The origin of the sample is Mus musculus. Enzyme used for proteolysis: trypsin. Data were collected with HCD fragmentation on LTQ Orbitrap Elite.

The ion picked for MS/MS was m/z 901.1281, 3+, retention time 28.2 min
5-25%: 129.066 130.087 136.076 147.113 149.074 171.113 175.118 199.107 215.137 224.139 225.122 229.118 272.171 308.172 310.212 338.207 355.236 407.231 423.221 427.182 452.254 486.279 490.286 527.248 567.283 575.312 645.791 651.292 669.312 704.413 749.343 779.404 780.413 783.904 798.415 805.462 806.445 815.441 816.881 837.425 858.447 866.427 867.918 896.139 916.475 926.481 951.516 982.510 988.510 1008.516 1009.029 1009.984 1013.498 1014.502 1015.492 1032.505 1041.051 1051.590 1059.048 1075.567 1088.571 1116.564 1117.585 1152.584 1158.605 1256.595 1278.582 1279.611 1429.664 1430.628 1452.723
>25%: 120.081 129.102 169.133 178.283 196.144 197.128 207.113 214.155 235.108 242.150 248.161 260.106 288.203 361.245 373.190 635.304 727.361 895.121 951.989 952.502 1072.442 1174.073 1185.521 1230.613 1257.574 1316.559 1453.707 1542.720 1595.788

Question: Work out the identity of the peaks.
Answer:
- 147.113: y1 +K
- 248.161: y2 +T
- 361.245: y3 +I
- 490.286: y4 +E
- 704.413: y6 +TL
- 805.462: y7 +T
- 1051.590: y9 +VF
- 1595.788: y14
- 798.415: y14++
- 951.989: y17++ +GIH
- 1008.516: y18++ +I
- 1059.048: y19++ +T
- 1116.564: y20++ +D
- 1174.073: y21++ +D
- 1230.613: y22++ +L
- 858.447: y23+++ +L
- 242.150: b2 +QL
- 355.236: b3 +L
- 129.102: y1-H2O
- 130.087: y1-NH3
- 224.139: b2-H2O
- 225.122: b2-NH3
- 338.207: b3-NH3
- 452.254: b4-H2O
- 567.283: b5-H2O
- 669.312: b6-NH3
- 951.516: b9-H2O
- 952.502: b9-NH3
- 1088.571: b10-H2O
- 816.881: b15-H2O++
- 866.427: b16-H2O++
- 214.155: a2
- 895.121: parent-H2O+++
- 308.172: internal GIH
- 120.081: imm. F

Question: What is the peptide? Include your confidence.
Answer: QLLDDTIGIHPTC(+57.02)GEVFTTLEITK (firm, 99%)
Likely co-fragmented peptide: MQLIMLC(+57.02)YNPDFEK [z=2] - b2 260.106, b3 373.190, y3 423.221, y5 635.304, y6 749.343, y8 1072.442, y9 1185.521, y10 1316.559, y12 1542.720